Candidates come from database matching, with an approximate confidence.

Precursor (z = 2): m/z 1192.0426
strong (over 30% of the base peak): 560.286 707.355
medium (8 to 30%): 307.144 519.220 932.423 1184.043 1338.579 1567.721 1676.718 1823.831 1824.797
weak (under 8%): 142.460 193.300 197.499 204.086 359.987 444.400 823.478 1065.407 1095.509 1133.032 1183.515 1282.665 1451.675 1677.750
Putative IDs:
* IKGTQC[Carbamidomethyl]EDINEC[Carbamidomethyl]EVFPGVC[Carbamidomethyl]K - high, 90%
Chemical formula: C99H159N27O35S3
Monoisotopic mass: 2382.0654 Da
Error: +2.2 ppm
Share of listed intensity explained: 63%
Bond coverage: 6 of 19
From protein: Fibrillin-1 (Fbn1, Q61554)
Protein positions: 905-924
Taxon: Mus musculus
Measured neutral mass: 2382.071 Da
Order taken from the database: I1-D8, N10-E11, C12-V14, P16-V18, C19-K20
Ion assignments: 307.144 y2, 560.286 y5, 707.355 y6, 1095.509 y9, 1338.579 y11, 1451.675 y12, 932.423 b8, 1676.718 b14, 1677.750 y14-H2O, 1183.515 precursor-NH3++

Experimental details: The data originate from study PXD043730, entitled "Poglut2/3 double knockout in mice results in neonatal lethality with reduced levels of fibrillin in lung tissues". The biological source of the sample is Mus musculus. Proteolytic enzyme: trypsin. Instrument: Q Exactive, HCD.